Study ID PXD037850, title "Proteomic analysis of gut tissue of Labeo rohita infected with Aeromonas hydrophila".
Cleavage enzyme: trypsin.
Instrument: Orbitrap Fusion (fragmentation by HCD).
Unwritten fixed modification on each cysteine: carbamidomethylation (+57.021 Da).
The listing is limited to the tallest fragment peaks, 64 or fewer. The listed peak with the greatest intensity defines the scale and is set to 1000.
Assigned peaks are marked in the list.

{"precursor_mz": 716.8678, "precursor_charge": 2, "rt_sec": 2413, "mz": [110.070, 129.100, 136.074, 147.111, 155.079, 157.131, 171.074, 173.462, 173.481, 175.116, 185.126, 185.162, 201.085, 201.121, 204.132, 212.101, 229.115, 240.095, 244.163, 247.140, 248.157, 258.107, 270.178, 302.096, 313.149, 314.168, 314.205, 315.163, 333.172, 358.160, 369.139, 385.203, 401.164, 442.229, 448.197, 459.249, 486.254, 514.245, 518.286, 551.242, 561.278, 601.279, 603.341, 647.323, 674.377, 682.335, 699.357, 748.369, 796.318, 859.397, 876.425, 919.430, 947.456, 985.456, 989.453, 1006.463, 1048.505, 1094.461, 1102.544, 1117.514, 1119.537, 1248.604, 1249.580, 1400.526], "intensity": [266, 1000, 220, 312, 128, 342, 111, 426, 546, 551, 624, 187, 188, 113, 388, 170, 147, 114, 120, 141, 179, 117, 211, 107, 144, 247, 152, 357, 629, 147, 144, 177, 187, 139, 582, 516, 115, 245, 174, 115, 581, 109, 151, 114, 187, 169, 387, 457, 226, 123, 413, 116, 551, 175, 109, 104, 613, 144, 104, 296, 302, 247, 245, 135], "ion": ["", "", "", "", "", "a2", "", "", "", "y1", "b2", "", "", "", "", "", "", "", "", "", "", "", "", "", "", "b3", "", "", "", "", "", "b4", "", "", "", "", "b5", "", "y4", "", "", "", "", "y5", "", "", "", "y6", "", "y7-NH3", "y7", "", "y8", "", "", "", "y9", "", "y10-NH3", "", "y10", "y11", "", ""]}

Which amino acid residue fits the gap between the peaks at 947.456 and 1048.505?
The gap comes to 101.049. The residue that fits is threonine (T), residue mass 101.048.

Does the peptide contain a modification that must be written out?
No modification to report.

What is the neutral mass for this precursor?
1431.721 Da, obtained as 2 × (m/z − 1.00728).

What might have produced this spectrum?
1. LAEATAQTETLER (0.99)

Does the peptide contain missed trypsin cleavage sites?
Count: 0.